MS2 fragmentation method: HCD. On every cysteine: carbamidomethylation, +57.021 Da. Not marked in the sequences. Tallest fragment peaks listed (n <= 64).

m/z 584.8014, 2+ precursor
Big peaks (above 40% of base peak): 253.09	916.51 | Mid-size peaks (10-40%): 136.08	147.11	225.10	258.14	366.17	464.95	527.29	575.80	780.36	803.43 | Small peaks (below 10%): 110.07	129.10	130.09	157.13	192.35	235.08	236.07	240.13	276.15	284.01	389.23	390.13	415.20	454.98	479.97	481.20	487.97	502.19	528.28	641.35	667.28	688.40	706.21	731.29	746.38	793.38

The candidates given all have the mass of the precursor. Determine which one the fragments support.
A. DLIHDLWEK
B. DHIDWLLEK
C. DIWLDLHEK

B, peptide DHIDWLLEK. Match counts for b and y ions: 4 for A, 12 for B and 5 for C.

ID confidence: very strong
Annotation: {"y(1)": 147.11, "y(2)": 276.15, "y(3)": 389.23, "y(5)": 688.40, "y(6)": 803.43, "y(7)": 916.51, "y(8)²⁺": 527.29, "b(2)": 253.09, "b(3)": 366.17, "b(4)": 481.20, "b(5)": 667.28, "b(6)": 780.36, "y(1)-H2O": 129.10, "y(1)-NH3": 130.09, "y(2)-H2O": 258.14, "b(2)-H2O": 235.08, "a(2)": 225.10, "precursor-H2O²⁺": 575.80, "internal IDW": 415.20, "internal IDWL": 528.28, "H immonium": 110.07}